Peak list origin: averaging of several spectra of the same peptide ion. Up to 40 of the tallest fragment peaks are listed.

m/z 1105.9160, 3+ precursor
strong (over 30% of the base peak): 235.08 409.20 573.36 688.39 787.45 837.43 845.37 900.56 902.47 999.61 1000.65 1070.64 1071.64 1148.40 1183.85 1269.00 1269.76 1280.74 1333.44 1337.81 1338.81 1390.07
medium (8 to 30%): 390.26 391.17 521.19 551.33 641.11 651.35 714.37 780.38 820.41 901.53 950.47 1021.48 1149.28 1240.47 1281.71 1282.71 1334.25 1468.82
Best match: NFFELEGIAIPHGTSAYMGPIAVLVDAIIEK - secure
Mods: none
Elemental formula: C154H239N35O44S
Calculated monoisotopic mass: 3314.7261 Da
Matched intensity: 80%
Bonds covered: 16 of 30
Protein match: PTS system galactitol-specific EIIC component (gatC, P69831)
Taxon: Escherichia coli
Order not fixed by the main ion series: N1-F3, I10-Y17, P20-I21, A27-K31
Peak assignments:
m/z 573.36: y5
m/z 688.39: y6 +D
m/z 787.45: y7 +V
m/z 900.56: y8 +L
m/z 999.61: y9 +V
m/z 1070.64: y10 +A
m/z 1280.74: y12 +PI
m/z 641.11: y12²⁺
m/z 1337.81: y13 +G
m/z 1468.82: y14 +M
m/z 1148.40: y22²⁺
m/z 1240.47: y24²⁺ +IA
m/z 1269.00: y25²⁺ +G
m/z 1333.44: y26²⁺ +E
m/z 1390.07: y27²⁺ +L
m/z 409.20: b3 +NFF
m/z 651.35: b5 +EL
m/z 780.38: b6 +E
m/z 837.43: b7 +G
m/z 950.47: b8 +I
m/z 1021.48: b9 +A
m/z 521.19: b4-NH3
m/z 820.41: b7-NH3
m/z 1183.85: y23²⁺ or y11
m/z 901.53: y8 isotope
m/z 1000.65: y9 isotope
m/z 1071.64: y10 isotope
m/z 1281.71: y12 isotope
m/z 1338.81: y13 isotope

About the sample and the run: The sample was obtained from Escherichia coli. Fragmentation = HCD. Fragment m/z values are accurate only to about 0.5.